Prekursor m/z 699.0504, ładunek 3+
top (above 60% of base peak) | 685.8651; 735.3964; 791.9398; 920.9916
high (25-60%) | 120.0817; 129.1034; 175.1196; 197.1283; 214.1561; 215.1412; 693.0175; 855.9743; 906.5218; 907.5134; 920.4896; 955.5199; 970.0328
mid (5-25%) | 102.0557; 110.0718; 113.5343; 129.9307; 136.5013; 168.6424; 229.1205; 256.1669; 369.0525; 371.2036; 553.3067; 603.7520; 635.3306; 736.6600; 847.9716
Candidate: GVVEQLVTLAQTDSVH[+15.9949]ARR
Certainty: 0.65
Also possible: something unlisted (confidence 0.35)
Matched peaks:
102.0557 immonium E
110.0718 immonium H
129.1034 a2
175.1196 y1
197.1283 internal TL-18
215.1412 internal TL
229.1205 internal VE
256.1669 b3
635.3306 y11(2+)
685.8651 y12(2+)
735.3964 y13(2+)
791.9398 y14(2+)
855.9743 y15(2+)
920.4896 y16(2+)
920.9916 y16(2+) iso1
970.0328 y17(2+)

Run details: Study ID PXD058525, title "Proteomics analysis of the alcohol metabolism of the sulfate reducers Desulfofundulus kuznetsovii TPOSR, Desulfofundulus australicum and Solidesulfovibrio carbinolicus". Conditions of this sample: material: cells; genotype: wild type; treatment: electron donor: ethanol; dose: 20 mM; medium: sulfate basal medium with cobalt and vitamin B12; time: mid-exponential phase. The protease here was trypsin. Acquisition details: instrument Orbitrap Exploris 480, fragmentation HCD.